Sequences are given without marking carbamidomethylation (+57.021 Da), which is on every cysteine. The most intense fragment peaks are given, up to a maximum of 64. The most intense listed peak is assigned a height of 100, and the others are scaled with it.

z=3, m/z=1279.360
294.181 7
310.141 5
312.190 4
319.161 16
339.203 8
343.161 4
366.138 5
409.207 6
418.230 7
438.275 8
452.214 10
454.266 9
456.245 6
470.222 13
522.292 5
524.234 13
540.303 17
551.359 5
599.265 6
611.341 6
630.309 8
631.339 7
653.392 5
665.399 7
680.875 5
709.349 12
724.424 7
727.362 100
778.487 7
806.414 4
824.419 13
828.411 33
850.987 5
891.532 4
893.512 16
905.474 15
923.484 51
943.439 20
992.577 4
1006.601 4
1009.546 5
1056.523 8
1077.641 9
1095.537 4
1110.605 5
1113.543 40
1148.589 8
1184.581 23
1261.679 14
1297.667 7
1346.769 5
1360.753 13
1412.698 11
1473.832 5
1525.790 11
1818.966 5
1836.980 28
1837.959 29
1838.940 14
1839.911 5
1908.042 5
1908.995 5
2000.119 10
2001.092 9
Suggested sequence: GPSVEPGSIVPQIVLNIDLAPTILDIAGLDTPPDVDGK
Match confidence: 99%
Alternative assignments: none found
Chemical formula: C172H283N41O57; Calculated monoisotopic mass: 3835.0507 Da; Explained intensity: 71%; Bonds covered: 19 of 37; Protein: Extracellular sulfatase Sulf-1 (SULF1, Q8IWU6); Organism: Homo sapiens; Residues the ladder does not order: G1-E5, P6-I9, P11-Q12, N16-A20, P21-L24, P33-D34, D36-K38
Peak annotations: 294.181 (int PTI-18) | 310.141 (int PPD) | 312.190 (int PTI) | 319.161 (y3) | 339.203 (int PQI) | 343.161 (int NID) | 409.207 (int PPDV) | 418.230 (y4) | 438.275 (int IVPQ) | 452.214 (b5-18) | 454.266 (int PGSIV) | 456.245 (int LNID) | 470.222 (b5) | 524.234 (int PPDVD) | 540.303 (int PTILD) | 551.359 (int PQIVL) | 630.309 (y6) | 653.392 (int PTILDI) | 665.399 (int PQIVLN) | 709.349 (y7-18) | 727.362 (y7) | 824.419 (b9) | 828.411 (y8) | 905.474 (b10-18) | 923.484 (b10) | 943.439 (y9) | 1056.523 (y10) | 1095.537 (y11-18) | 1113.543 (y11) | 1148.589 (b12) | 1184.581 (y12) | 1261.679 (b13) | 1297.667 (y13) | 1360.753 (b14) | 1412.698 (y14) | 1473.832 (b15) | 2000.119 (b20)

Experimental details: The sample comes from Homo sapiens. The sample: material: high-grade serous ovarian tumour tissue; clinical group: high-grade serous ovarian cancer. Peptides were produced with trypsin as the protease. The technique used to fragment the peptides was HCD.